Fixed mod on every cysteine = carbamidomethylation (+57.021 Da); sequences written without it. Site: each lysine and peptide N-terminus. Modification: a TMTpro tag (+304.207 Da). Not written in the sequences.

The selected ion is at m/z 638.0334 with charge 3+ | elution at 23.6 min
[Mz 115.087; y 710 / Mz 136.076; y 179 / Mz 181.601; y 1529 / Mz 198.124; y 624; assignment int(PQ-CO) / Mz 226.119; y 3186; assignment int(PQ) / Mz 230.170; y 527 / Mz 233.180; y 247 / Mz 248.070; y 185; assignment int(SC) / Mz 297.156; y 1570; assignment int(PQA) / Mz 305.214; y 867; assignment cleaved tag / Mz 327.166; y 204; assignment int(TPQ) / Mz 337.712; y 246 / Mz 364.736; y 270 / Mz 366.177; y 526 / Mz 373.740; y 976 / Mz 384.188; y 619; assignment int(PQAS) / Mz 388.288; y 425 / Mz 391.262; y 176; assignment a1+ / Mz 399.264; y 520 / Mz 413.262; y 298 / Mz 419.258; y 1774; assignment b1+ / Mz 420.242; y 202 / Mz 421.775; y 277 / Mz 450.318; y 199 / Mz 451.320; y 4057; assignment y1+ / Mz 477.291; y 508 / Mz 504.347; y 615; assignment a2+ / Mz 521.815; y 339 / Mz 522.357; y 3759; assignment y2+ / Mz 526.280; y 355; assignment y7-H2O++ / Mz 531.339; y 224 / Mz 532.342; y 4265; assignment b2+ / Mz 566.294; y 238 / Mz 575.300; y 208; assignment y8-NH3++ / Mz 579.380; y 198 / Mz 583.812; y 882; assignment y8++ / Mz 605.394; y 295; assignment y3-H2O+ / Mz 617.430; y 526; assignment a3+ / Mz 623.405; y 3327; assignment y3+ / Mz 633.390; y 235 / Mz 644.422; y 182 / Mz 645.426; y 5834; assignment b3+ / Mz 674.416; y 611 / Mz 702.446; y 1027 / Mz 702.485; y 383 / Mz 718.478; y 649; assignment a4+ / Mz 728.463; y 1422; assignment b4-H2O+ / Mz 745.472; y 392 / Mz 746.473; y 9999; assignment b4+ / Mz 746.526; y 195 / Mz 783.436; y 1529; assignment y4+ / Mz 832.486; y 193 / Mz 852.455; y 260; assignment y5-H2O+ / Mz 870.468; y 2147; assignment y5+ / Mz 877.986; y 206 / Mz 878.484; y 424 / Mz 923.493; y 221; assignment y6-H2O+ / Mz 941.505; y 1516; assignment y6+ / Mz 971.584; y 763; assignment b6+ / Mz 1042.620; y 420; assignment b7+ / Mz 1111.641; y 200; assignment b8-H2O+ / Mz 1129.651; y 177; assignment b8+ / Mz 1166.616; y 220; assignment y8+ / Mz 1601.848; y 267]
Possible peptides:
  NLLTPQASCTAK - 99%
Mods: only the fixed ones; Formula: C70[13C]14H144N18[15N]4O25S; Monoisotopic mass: 1911.0745 Da; Cleavages seen: 10 of 11; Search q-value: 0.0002; Neutral mass: 1911.078 Da; Peptide ends: one end was not made by the enzyme

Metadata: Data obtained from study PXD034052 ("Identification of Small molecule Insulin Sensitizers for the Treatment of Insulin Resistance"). The sample is from Mus musculus. Experimental condition: multiplex: pooled TMTpro-16plex channels of mixed experimental conditions. The proteins underwent trypsin digestion. Mass spectrometer: Orbitrap Eclipse. Fragmentation method: HCD.